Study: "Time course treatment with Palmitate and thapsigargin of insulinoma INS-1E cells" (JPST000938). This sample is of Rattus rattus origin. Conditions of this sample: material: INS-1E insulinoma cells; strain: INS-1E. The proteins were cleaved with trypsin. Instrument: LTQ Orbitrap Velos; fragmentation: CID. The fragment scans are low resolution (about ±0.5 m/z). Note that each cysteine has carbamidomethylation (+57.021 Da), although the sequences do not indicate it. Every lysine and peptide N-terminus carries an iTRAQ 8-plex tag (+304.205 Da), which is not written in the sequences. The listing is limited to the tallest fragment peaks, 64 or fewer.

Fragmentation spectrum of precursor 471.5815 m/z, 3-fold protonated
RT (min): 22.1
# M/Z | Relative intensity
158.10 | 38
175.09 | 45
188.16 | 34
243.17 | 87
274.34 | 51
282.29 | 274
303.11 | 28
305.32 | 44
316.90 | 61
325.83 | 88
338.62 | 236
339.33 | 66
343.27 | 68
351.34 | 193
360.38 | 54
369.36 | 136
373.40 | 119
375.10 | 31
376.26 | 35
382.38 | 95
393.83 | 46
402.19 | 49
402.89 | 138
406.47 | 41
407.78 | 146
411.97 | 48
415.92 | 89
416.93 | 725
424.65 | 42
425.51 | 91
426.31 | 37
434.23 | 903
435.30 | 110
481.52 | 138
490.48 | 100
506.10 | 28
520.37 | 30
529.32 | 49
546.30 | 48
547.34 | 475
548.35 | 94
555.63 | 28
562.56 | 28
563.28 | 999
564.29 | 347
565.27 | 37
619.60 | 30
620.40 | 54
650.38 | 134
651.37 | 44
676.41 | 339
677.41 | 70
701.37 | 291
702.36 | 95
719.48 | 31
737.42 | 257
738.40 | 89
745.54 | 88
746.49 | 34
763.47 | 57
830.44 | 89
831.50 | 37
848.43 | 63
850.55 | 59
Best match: EIESSPQYR (prob. 99%)
Modifications: only the fixed ones; Elemental formula: C54[13C]7H97N16[15N]O21; Calculated mass: 1411.7250 Da; Precursor mass error: -1.7 ppm; Explained intensity: 55%; Cleavages seen: 6 of 8; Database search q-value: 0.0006; Observed mass: 1411.723 Da
Labelled peaks:
158.10  y1-NH3
175.09  y1
282.29  y4++
325.83  y5++
369.36  y6++
373.40  b4-H2O++
382.38  b4++
416.93  b5-H2O++
490.48  y8++
546.30  y4-NH3
547.34  b2
548.35  b2 isotope
563.28  y4
564.29  y4 isotope
650.38  y5
651.37  y5 isotope
676.41  b3
677.41  b3 isotope
737.42  y6
738.40  y6 isotope
763.47  b4
848.43  y7-H2O
850.55  b5